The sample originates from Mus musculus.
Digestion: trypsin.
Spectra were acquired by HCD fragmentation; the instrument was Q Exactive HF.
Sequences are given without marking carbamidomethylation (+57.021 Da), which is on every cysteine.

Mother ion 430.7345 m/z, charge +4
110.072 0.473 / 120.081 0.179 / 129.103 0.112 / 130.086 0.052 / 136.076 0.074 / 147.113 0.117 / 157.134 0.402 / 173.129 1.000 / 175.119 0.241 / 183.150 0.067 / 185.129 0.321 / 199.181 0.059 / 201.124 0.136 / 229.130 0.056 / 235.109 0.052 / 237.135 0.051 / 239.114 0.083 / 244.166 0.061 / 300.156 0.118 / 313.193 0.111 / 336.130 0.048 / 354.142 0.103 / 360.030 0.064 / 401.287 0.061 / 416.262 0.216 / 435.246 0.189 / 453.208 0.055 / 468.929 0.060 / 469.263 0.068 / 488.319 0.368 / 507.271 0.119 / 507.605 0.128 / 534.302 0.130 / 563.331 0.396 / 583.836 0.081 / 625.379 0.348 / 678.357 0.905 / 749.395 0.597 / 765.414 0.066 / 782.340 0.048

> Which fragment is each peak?
y1: 175.119
y3: 401.287
y4: 488.319
y5: 625.379
y5^2: 313.193
y9^2: 534.302
y10^2: 583.836
y11^3: 435.246
y12^3: 468.929
y13^3: 507.271
b2: 201.124
a2: 173.129
int HV: 237.135
int TH: 239.114
int DTH-H2O: 336.130
int DTH: 354.142
int DTHV: 453.208
imm. H: 110.072
y12^3 13C: 469.263
y13^3 13C: 507.605

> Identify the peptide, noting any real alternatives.
1) SLDTHVTNNLHSIIR (confidence 99%)

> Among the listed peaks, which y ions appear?
y1, y3, y4, y5, y9, y10, y11, y12 and y13.

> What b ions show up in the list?
b2.